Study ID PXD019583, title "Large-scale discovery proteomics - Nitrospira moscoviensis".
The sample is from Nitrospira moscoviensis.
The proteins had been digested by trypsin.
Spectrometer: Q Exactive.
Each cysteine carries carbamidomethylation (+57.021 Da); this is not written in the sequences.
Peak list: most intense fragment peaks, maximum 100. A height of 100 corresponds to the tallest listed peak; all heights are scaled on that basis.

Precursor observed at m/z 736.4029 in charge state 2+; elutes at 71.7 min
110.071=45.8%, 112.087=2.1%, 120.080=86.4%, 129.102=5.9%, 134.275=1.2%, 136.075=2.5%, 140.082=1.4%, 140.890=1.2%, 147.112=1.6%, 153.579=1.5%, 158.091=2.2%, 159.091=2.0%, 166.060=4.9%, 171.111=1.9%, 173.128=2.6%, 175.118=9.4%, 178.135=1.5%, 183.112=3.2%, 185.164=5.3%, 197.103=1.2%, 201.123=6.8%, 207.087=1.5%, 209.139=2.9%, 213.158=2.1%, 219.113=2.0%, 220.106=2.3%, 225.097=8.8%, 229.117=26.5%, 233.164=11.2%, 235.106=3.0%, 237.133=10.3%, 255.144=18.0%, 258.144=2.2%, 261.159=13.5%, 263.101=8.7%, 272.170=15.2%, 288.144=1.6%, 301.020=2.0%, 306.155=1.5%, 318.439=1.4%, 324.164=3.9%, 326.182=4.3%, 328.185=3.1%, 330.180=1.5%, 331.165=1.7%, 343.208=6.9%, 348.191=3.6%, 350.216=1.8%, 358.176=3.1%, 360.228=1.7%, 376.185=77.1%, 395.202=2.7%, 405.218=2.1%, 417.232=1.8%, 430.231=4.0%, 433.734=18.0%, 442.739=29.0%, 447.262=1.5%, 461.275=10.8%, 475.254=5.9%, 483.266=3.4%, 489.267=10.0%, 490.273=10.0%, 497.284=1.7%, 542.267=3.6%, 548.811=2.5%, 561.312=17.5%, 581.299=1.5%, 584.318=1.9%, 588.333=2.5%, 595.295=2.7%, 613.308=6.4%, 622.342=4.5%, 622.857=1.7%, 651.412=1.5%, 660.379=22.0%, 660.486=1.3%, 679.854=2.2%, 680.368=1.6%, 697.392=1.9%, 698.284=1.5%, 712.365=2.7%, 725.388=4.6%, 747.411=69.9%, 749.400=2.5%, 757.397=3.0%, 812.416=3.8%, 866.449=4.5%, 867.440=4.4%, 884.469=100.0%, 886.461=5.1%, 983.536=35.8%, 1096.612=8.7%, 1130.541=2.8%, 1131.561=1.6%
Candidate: LDFLVHSVAFAPR, probability 99%
Theoretical neutral mass: 1470.7983 Da
Precursor mass error: -4.8 ppm
Share of listed intensity explained: 89%
Measured neutral mass: 1470.791 Da
Peak identities: 110.071 -> immonium H, 112.087 -> immonium R-NH3, 120.080 -> immonium F, 158.091 -> y1-NH3+, 171.111 -> int VA, 175.118 -> y1+, 185.164 -> int LV-CO, 197.103 -> int HS-CO, 201.123 -> a2+, 207.087 -> int HS-H2O, 209.139 -> int VH-CO, 213.158 -> int LV, 219.113 -> int AF, 225.097 -> int HS, 229.117 -> b2+, 233.164 -> int FL-CO, 235.106 -> int DF-CO, 237.133 -> int VH, 255.144 -> y2-NH3+, 258.144 -> int SVA, 261.159 -> int FL, 263.101 -> int DF, 272.170 -> y2+, 306.155 -> int VHS-H2O, 324.164 -> int VHS, 326.182 -> y3-NH3+, 343.208 -> y3+, 348.191 -> a3+, 350.216 -> int LVH, 358.176 -> b3-H2O+, 360.228 -> int FLV, 376.185 -> b3+, 395.202 -> int HSVA, 433.734 -> y8-H2O++, 442.739 -> y8++, 461.275 -> a4+, 475.254 -> int DFLV, 483.266 -> y9-H2O++, 489.267 -> b4+, 490.273 -> y4+, 497.284 -> int FLVH, 548.811 -> y10++, 561.312 -> y5+, 588.333 -> b5+, 622.342 -> y11++, 660.379 -> y6+, 679.854 -> y12++, 725.388 -> b6+, 747.411 -> y7+, 812.416 -> b7+, 866.449 -> y8-H2O+, 867.440 -> y8-NH3+, 884.469 -> y8+, 983.536 -> y9+, 1096.612 -> y10+